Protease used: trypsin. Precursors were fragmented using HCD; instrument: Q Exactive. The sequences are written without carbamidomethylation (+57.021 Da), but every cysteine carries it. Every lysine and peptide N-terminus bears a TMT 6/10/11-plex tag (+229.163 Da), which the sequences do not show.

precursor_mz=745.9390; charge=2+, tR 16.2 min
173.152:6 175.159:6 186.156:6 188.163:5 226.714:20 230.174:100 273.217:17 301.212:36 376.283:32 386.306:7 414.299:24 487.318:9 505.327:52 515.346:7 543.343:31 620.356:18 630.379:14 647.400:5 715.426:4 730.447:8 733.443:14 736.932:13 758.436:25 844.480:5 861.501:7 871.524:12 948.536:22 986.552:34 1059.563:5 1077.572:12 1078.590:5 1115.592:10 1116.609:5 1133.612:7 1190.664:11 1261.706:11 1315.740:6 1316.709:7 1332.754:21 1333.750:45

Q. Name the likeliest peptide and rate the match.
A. ALESQIDEK (99%)

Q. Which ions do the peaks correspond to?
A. cleaved tag = 230.174 | a1+ = 273.217 | b1+ = 301.212 | y1+ = 376.283 | a2+ = 386.306 | b2+ = 414.299 | y2-H2O+ = 487.318 | y2+ = 505.327 | a3+ = 515.346 | b3+ = 543.343 | y3+ = 620.356 | b4+ = 630.379 | y4-H2O+ = 715.426 | a5+ = 730.447 | y4+ = 733.443 | precursor-H2O++ = 736.932 | b5+ = 758.436 | y5-NH3+ = 844.480 | y5+ = 861.501 | b6+ = 871.524 | y6+ = 948.536 | b7+ = 986.552 | y7-H2O+ = 1059.563 | y7+ = 1077.572 | y7+ M+1 = 1078.590 | b8+ = 1115.592 | b8+ M+1 = 1116.609 | y8+ = 1190.664

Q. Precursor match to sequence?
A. The mass error is +16.1 ppm, as the calculated m/z is 745.9270.